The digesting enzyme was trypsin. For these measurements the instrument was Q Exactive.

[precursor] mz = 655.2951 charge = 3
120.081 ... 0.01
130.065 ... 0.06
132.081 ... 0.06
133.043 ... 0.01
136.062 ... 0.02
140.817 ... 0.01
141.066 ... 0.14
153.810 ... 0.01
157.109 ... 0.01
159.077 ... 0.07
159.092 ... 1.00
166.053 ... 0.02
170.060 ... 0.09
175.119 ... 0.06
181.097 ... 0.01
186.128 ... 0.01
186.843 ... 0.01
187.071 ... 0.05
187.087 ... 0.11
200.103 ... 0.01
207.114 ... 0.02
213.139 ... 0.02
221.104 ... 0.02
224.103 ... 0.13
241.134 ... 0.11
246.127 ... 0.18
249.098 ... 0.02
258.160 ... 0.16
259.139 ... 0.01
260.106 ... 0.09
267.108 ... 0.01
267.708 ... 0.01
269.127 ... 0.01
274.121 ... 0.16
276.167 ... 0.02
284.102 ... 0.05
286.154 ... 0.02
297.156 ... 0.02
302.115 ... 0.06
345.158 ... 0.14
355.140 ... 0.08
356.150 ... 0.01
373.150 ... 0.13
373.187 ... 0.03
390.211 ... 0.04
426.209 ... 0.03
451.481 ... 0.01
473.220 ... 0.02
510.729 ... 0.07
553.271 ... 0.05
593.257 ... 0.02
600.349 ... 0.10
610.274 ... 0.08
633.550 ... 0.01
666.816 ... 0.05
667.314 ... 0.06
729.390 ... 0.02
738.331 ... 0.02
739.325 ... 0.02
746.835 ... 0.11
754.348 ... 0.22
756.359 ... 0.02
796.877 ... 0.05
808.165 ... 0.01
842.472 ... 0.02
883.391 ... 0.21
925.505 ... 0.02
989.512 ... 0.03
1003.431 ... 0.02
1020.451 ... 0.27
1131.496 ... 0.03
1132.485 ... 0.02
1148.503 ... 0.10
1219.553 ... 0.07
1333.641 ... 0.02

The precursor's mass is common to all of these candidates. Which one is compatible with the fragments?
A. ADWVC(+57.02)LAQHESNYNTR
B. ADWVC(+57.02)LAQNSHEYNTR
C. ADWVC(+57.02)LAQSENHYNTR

Choice A (ADWVC(+57.02)LAQHESNYNTR).

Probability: 0.99
Fragment assignments: 175.119 is y(1), 276.167 is y(2), 390.211 is y(3), 553.271 is y(4), 667.314 is y(5), 754.348 is y(6), 883.391 is y(7), 1020.451 is y(8), 510.729 is y(8) 2+, 1148.503 is y(9), 1219.553 is y(10), 610.274 is y(10) 2+, 666.816 is y(11) 2+, 746.835 is y(12) 2+, 187.071 is b(2), 373.150 is b(3), 157.109 is y(1)-H2O, 258.160 is y(2)-H2O, 259.139 is y(2)-NH3, 373.187 is y(3)-NH3, 1003.431 is y(8)-NH3, 1131.496 is y(9)-NH3, 355.140 is b(3)-H2O, 159.077 is a(2), 345.158 is a(3), 200.103 is int(AQ), 246.127 is int(C(+57.02)L-CO), 249.098 is int(HE-H2O), 260.106 is int(VC(+57.02)), 267.108 is int(HE), 274.121 is int(C(+57.02)L), 286.154 is int(WV), 302.115 is int(DW), 473.220 is int(C(+57.02)LAQ), 133.043 is Imm-C(cam), 159.092 is Imm-W